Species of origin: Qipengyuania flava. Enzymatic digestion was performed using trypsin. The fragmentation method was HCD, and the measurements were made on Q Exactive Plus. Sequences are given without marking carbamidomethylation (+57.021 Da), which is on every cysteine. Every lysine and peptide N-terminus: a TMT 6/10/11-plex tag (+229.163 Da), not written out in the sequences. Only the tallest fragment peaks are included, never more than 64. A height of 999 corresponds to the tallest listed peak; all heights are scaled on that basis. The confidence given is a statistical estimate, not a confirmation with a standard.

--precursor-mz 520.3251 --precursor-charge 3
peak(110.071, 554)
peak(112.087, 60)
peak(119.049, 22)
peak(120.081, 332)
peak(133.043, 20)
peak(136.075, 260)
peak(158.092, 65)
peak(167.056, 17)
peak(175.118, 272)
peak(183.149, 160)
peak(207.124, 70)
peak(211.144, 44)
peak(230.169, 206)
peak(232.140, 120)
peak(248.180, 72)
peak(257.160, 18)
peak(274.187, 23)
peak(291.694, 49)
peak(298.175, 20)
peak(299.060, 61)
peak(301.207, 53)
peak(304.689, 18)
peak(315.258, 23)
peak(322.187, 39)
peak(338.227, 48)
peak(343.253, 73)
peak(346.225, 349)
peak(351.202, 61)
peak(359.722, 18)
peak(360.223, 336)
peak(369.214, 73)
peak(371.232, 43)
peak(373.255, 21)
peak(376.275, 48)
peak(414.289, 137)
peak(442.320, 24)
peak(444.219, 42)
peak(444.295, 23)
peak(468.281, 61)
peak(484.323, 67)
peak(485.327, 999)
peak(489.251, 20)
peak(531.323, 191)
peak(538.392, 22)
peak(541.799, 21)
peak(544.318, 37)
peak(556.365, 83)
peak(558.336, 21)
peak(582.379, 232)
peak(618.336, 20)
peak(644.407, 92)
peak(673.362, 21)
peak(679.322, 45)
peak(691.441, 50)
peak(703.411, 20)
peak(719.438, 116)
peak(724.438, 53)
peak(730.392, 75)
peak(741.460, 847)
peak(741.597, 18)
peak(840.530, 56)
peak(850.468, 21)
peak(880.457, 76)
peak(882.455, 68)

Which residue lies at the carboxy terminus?
R, that is, arginine.

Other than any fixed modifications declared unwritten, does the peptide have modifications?
None to report.

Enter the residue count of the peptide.
It contains 13 residues.

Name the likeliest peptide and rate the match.
ALAPHVPISAVVR
How sure: 99%

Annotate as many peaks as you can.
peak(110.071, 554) [H immonium]
peak(112.087, 60) [R-NH3 immonium]
peak(119.049, 22) [unassigned]
peak(120.081, 332) [unassigned]
peak(133.043, 20) [unassigned]
peak(136.075, 260) [unassigned]
peak(158.092, 65) [y1-NH3]
peak(167.056, 17) [unassigned]
peak(175.118, 272) [y1]
peak(183.149, 160) [int. PI-CO]
peak(207.124, 70) [unassigned]
peak(211.144, 44) [int. PI]
peak(230.169, 206) [whole tag]
peak(232.140, 120) [unassigned]
peak(248.180, 72) [unassigned]
peak(257.160, 18) [y2-NH3]
peak(274.187, 23) [y2]
peak(291.694, 49) [unassigned]
peak(298.175, 20) [int. PIS]
peak(299.060, 61) [unassigned]
peak(301.207, 53) [b1]
peak(304.689, 18) [unassigned]
peak(315.258, 23) [unassigned]
peak(322.187, 39) [unassigned]
peak(338.227, 48) [unassigned]
peak(343.253, 73) [unassigned]
peak(346.225, 349) [unassigned]
peak(351.202, 61) [unassigned]
peak(359.722, 18) [unassigned]
peak(360.223, 336) [b5²⁺]
peak(369.214, 73) [int. PISA]
peak(371.232, 43) [y7²⁺]
peak(373.255, 21) [y3]
peak(376.275, 48) [unassigned]
peak(414.289, 137) [b2]
peak(442.320, 24) [unassigned]
peak(444.219, 42) [unassigned]
peak(444.295, 23) [y4]
peak(468.281, 61) [int. PISAV]
peak(484.323, 67) [unassigned]
peak(485.327, 999) [b3]
peak(489.251, 20) [unassigned]
peak(531.323, 191) [y5]
peak(538.392, 22) [unassigned]
peak(541.799, 21) [unassigned]
peak(544.318, 37) [unassigned]
peak(556.365, 83) [unassigned]
peak(558.336, 21) [b9²⁺]
peak(582.379, 232) [b4]
peak(618.336, 20) [unassigned]
peak(644.407, 92) [y6]
peak(673.362, 21) [unassigned]
peak(679.322, 45) [unassigned]
peak(691.441, 50) [a5]
peak(703.411, 20) [unassigned]
peak(719.438, 116) [b5]
peak(724.438, 53) [y7-NH3]
peak(730.392, 75) [unassigned]
peak(741.460, 847) [y7]
peak(741.597, 18) [unassigned]
peak(840.530, 56) [y8]
peak(850.468, 21) [unassigned]
peak(880.457, 76) [unassigned]
peak(882.455, 68) [unassigned]

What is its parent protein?
Potassium transporter TrkA (D0Y83_06420, A0A222EYI1), residues 235 to 247; it is shared, with other genes numbering 1.

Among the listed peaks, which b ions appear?
b1, b2, b3, b4, b5 and b9.

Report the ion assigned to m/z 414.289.
The identity of the m/z 414.289 peak is b2: the first 2 residues (AL), charge 1+.